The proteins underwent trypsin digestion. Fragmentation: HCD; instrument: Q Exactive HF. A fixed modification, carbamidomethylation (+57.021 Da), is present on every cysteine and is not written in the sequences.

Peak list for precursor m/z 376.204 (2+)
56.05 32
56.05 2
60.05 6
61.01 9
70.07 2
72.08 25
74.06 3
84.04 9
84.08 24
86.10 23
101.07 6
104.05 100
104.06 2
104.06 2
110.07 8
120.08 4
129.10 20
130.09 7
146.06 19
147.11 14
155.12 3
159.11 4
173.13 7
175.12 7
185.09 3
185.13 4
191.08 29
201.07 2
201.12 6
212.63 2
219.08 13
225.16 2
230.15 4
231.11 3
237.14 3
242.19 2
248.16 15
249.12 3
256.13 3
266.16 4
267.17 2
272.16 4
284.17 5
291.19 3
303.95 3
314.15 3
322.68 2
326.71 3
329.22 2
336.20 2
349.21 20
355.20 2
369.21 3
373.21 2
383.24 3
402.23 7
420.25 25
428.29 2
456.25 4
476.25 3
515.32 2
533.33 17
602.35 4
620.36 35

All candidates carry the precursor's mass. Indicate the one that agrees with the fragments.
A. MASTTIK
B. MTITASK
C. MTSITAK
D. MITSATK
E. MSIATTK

Final answer: E, MSIATTK. Series b and y, matched ions: 2 for A, 2 for B, 2 for C, 3 for D and 8 for E.

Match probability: 99%
Assignments:
  147.11 y1+
  248.16 y2+
  349.21 y3+
  420.25 y4+
  533.33 y5+
  267.17 y5++
  620.36 y6+
  219.08 b2+
  129.10 y1-H2O+
  130.09 y1-NH3+
  230.15 y2-H2O+
  402.23 y4-H2O+
  515.32 y5-H2O+
  602.35 y6-H2O+
  201.07 b2-H2O+
  314.15 b3-H2O+
  191.08 a2+
  173.13 int SI-CO
  185.13 int IA
  201.12 int SI
  272.16 int SIA
  373.21 int SIAT
  60.05 immonium S
  74.06 immonium T
  84.08 immonium K-NH3
  86.10 immonium L/I
  104.05 immonium M